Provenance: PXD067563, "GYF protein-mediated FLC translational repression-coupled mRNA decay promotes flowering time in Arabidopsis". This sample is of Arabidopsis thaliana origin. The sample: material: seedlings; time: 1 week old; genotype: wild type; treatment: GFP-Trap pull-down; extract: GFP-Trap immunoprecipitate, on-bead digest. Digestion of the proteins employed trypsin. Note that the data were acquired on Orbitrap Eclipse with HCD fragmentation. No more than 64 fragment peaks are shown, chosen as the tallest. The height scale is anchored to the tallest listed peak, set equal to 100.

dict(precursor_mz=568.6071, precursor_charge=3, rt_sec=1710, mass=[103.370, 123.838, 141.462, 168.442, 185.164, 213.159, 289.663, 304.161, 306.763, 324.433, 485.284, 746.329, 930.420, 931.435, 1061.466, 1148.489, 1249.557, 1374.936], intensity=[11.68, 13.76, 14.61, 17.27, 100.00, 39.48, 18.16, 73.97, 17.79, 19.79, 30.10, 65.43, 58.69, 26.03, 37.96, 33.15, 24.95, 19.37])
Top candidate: LVAGNTSMGYYKDER - 90%
Formula: C73H114N20O25S; Calculated mass: 1702.7985 Da; Intensity explained: 70%; Bond coverage: 6 of 14; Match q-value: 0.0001; Order not shown by the fragments: L1-V2, A3-N5, G9-D13, E14-R15
Annotation: a2 (185.164), b2 (213.159), y2 (304.161), y13^2+ (746.329), y7 (930.420), y8 (1061.466), y9 (1148.489), y10 (1249.557)